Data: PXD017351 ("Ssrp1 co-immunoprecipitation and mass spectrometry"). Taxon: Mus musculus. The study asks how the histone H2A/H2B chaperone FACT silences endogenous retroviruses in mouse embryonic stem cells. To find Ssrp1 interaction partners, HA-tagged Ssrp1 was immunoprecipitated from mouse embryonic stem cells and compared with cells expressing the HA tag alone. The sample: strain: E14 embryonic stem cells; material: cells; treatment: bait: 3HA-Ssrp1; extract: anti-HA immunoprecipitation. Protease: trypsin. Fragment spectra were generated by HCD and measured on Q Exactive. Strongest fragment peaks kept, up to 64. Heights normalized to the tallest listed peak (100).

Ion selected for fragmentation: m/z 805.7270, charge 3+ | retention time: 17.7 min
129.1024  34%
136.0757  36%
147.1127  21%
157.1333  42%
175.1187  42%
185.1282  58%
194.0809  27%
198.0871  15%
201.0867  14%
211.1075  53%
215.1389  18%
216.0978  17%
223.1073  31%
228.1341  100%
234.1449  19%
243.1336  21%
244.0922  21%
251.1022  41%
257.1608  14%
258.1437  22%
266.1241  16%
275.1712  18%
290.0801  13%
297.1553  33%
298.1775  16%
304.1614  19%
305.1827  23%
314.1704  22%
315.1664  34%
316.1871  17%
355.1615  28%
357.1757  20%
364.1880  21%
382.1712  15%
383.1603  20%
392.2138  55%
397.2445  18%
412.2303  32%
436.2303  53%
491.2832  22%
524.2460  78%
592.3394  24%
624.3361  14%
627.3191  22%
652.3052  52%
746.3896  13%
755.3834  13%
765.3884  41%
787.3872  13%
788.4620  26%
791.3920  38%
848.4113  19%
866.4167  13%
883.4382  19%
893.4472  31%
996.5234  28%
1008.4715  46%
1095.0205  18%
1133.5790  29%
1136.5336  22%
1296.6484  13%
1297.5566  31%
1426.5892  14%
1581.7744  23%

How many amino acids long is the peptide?
Its length is 20 residues.

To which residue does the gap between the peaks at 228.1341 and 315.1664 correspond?
The interval measures 87.0323 and matches serine (S), residue mass 87.0320.

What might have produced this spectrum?
VQSYLENPTSYHLQQSQHQK
Estimated probability: 0.99

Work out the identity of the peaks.
ion	m/z
y1-H2O	129.1024
Y immonium	136.0757
y1	147.1127
b2-NH3	211.1075
b2	228.1341
y2-H2O	257.1608
y2-NH3	258.1437
y2	275.1712
b3-H2O	297.1553
b3	315.1664
LEN internal	357.1757
SYL internal	364.1880
y3	412.2303
y5	627.3191
y6	755.3834
y13++	791.3920
y14++	848.4113
y7-NH3	866.4167
y7	883.4382
y8	996.5234
y9	1133.5790
y10	1296.6484
y13	1581.7744

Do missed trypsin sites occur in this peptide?
No site was missed.

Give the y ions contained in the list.
y1, y2, y3, y5, y6, y7, y8, y9, y10, y13 and y14.

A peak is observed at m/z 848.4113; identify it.
The signal at m/z 848.4113 corresponds to y14++, namely the last 14 residues (NPTSYHLQQSQHQK), charge 2+.